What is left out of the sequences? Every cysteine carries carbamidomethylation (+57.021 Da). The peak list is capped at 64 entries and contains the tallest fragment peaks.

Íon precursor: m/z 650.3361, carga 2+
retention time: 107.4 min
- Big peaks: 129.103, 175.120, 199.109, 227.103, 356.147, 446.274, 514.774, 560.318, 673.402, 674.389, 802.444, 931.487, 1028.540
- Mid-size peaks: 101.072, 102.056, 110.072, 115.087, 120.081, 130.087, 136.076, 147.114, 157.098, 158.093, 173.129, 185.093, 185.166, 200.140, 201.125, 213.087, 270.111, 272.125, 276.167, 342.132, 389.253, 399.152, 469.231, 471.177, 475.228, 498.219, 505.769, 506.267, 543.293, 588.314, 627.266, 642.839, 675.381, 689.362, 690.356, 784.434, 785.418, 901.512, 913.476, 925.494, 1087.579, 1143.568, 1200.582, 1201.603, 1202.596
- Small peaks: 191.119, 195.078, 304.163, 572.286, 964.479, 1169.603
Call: VGDPQ[Deamidated]ELNGITR
Confidence in the match: secure
Mods: deamidation on Q5
Chemical formula: C54H90N16O21
Calculated monoisotopic mass: 1298.6466 Da
Precursor error: +8.5 ppm
Explained intensity: 78%
Species: Homo sapiens
Residues the ladder does not order: none
Peak annotations: 802.444: y7, 514.774: y9++, 1028.540: y9, 673.402: y6, 931.487: y8, 129.103: a2, 560.318: y5, 227.103: int PQ[Deamidated], 175.120: y1, 199.109: int PQ[Deamidated]-CO, 356.147: int PQ[Deamidated]E, 446.274: y4, 272.125: b3, 213.087: int DP, 157.098: b2, 185.093: int DP-CO, 506.267: y9-H2O++ iso1, 399.152: int GDPQ[Deamidated], 276.167: y2, 505.769: y9-H2O++, 784.434: y7-H2O, 1200.582: y11, 913.476: y8-H2O, 498.219: b5, 270.111: int GDP, 102.056: imm. E, 785.418: y7-NH3, 1143.568: y10, 342.132: int DPQ[Deamidated], 158.093: y1-NH3, 627.266: b6, 389.253: y3, 469.231: int PQ[Deamidated]EL, 471.177: int DPQ[Deamidated]E, 543.293: y5-NH3, 572.286: y10++

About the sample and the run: The sample originates from Homo sapiens. Experimental condition: material: cell line; strain: OVCA433. The peptides result from digestion with trypsin. Fragmentation method: HCD.